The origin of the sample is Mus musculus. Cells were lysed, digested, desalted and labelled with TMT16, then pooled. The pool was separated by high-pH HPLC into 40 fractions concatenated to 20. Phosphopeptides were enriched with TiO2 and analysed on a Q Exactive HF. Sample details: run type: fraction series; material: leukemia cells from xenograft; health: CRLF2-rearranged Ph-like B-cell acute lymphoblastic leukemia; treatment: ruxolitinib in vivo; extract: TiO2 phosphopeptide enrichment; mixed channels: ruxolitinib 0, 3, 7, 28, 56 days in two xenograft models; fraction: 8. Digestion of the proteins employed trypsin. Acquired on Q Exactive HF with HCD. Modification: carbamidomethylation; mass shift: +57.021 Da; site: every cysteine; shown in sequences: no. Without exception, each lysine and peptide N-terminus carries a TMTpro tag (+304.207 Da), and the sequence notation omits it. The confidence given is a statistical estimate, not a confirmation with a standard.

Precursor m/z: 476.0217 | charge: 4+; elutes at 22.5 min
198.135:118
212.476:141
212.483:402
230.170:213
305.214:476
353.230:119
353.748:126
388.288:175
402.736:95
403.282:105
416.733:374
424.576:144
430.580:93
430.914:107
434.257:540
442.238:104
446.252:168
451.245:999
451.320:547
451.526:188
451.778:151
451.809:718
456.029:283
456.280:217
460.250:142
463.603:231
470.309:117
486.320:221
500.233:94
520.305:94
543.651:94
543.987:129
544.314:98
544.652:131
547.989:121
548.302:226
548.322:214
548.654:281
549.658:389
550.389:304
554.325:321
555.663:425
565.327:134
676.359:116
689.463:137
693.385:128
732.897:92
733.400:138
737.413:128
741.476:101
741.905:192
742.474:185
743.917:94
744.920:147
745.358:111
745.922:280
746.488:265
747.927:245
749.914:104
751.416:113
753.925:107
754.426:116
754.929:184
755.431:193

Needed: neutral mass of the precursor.
That works out to 1900.058 Da: (m/z − 1.00728) × 4.

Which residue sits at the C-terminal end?
K, lysine.

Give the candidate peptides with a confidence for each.
ENQRS(+79.97)PVRVK [99%]

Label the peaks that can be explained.
451.25: b5-98^2, 451.81: y5^2, 451.32: y1, 434.26: b1, 305.21: cleaved tag, 416.73: b4^2, 550.39: y2, 548.30: b2, 486.32: y6-98^2, 451.53: prec-98^4, 451.78: prec-98^4 isotope, 689.46: y3-17, 353.75: y3^2, 353.23: int PVR, 676.36: b3, 403.28: y4^2, 520.31: a2, 500.23: b5^2

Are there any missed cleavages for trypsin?
No cut occurred after R4 and R8, so the count is 2.

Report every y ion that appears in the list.
y1, y2, y3, y4 and y5.